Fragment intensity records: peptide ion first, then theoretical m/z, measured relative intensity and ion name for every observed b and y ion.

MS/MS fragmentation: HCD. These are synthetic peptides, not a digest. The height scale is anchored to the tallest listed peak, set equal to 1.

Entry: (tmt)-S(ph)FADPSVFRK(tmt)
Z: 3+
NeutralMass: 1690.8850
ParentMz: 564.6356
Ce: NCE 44
mzs: [962.598,730.301,615.274,481.803,397.169,389.760,376.276]
intensities: [0.03,0.07,0.03,1.00,0.04,0.02,0.23]
assignment: ["y6","b4","b3","y6++","b1","y4++","y1"]

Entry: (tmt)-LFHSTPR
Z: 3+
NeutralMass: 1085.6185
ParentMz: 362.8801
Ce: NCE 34
mzs: [744.379,627.382,597.310,490.323,460.251,373.219,372.693,357.710,343.254,314.194,299.159,272.172,175.119]
intensities: [0.02,0.03,0.07,0.98,0.74,0.12,0.01,0.06,1.00,0.10,0.09,0.24,0.27]
assignment: ["y6","b3","y5","b2","y4","y3","y6++","b4++","b1","b3++","y5++","y2","y1"]

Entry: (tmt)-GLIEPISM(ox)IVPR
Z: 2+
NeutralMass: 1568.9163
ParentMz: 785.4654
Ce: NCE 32
mzs: [1298.759,1199.691,1170.655,1086.607,1057.571,939.571,928.528,852.539,831.476,739.455,718.392,642.402,631.360,513.360,484.324,464.768,400.276,371.240,287.192,272.172,175.119]
intensities: [0.11,0.07,0.15,0.11,0.19,0.07,0.41,0.21,0.01,0.25,0.04,1.00,0.02,0.49,0.05,0.01,0.57,0.07,0.22,0.30,0.10]
assignment: ["b10","b9","y10","b8","y9","b7","y8","b6","y7","b5","y6","b4","y5","b3","y4","y8++","b2","y3","b1","y2","y1"]